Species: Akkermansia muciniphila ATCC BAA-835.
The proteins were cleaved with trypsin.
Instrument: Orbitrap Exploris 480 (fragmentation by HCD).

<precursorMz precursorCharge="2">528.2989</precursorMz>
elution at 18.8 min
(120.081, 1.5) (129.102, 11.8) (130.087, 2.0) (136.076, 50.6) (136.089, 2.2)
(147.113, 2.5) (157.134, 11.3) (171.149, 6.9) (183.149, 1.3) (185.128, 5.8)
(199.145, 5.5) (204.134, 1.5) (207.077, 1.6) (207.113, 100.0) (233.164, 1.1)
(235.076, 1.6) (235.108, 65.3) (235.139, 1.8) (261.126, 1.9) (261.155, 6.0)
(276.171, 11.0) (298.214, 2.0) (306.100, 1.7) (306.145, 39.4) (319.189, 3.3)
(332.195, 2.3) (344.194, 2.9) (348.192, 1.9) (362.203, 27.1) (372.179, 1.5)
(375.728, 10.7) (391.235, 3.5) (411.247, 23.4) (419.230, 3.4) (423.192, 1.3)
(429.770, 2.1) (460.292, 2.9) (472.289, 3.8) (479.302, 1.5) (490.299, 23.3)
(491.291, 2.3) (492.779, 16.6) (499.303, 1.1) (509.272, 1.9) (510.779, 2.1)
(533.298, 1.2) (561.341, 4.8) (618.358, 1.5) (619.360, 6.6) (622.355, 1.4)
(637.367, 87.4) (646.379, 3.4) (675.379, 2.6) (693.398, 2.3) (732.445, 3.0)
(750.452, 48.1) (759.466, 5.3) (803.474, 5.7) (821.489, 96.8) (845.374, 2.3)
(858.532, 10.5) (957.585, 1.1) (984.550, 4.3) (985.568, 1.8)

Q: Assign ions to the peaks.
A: a2 207.11 | y8 821.49 | y6 637.37 | b2 235.11 | immonium Y 136.08 | y7 750.45 | b3 306.15 | y4 362.20 | y8++ 411.25 | y5 490.30 | y9++ 492.78 | y1-H2O 129.10 | AI-CO internal 157.13 | FK internal 276.17 | y7++ 375.73 | y6-H2O 619.36 | y3 261.16 | AI internal 185.13 | y8-H2O 803.47 | y9 984.55 | y5-H2O 472.29 | a4 391.24 | b4 419.23 | y6++ 319.19 | y7-H2O 732.45 | AIFK internal 460.29 | y4-H2O 344.19 | y1 147.11 | AIF internal 332.20 | y1-NH3 130.09 | YAI internal 348.19 | y2 204.13 | immonium F 120.08

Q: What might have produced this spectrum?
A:
1. AYAIFKTGGK - 99%
Another precursor seems to contribute: VVVLLEEKK, 2+, precursor 528.84. Ions: b2 199.15 | b3 298.21 | y5 646.38 | y6 759.47 | y7 858.53